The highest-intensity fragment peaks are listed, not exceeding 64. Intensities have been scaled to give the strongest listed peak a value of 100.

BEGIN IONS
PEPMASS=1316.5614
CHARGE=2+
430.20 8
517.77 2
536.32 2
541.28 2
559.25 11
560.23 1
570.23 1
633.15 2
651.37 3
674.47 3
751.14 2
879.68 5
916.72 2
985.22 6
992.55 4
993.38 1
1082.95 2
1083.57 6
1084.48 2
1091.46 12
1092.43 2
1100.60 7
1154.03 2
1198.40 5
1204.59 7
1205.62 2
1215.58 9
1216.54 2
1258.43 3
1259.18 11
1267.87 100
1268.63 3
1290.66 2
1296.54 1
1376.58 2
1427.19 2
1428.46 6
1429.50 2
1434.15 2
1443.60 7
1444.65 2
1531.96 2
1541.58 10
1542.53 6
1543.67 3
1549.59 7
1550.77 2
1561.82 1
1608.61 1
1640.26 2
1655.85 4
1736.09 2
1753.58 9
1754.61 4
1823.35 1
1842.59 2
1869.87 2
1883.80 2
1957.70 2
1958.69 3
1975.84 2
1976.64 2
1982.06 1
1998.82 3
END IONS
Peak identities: 430.20 [y4], 559.25 [y5 +E], 674.47 [y6 +D], 1083.57 [y9 +S[+79.9663]EI], 1198.40 [y10 +D], 1428.46 [y12 +DD], 1541.58 [y13 +L], 1753.58 [y15 +LV], 536.32 [b4], 651.37 [b5 +D], 992.55 [b8 +LDL], 1091.46 [b9 +V], 1204.59 [b10 +L], 1549.59 [b13 +DDD], 1958.69 [b16 +S[+79.9663]EI], 541.28 [y5-18], 985.22 [y9-98], 1100.60 [y10-98], 1215.58 [y11-98], 1443.60 [y13-98], 1655.85 [y15-98], 1883.80 [y17-98], 1998.82 [y18-98], 1975.84 [b17-98], 1267.87 [precursor-98^2], 560.23 [y5 M+1], 993.38 [b8 M+1], 1084.48 [y9 M+1], 1092.43 [b9 M+1], 1205.62 [b10 M+1], 1216.54 [y11-98 M+1], 1429.50 [y12 M+1], 1444.65 [y13-98 M+1], 1550.77 [b13 M+1], 1754.61 [y15 M+1]
Rank 1: KYEDDLDLVLDDDS[+79.9663]EIDEPTGR
Chance of being right: 0.99
Elemental formula: C107H167N26O49P | Precursor mass error: -1.2 ppm | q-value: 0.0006 | Neutral mass: 2631.108 Da

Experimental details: The origin of the sample is Arabidopsis thaliana. Guard cell protoplasts, TCA precipitation, urea lysis, reduction/alkylation, Lys-C/trypsin digestion, HAMMOC titania phosphopeptide enrichment, nanoLC C18 (80 min gradient), LTQ-Orbitrap DDA. Recorded for this sample: material: guard cell protoplasts; extract: phosphopeptide enrichment (HAMMOC titania). Proteins were digested with trypsin. Instrument: LTQ Orbitrap. Fragments were measured at unit resolution, so match them within 0.5 m/z.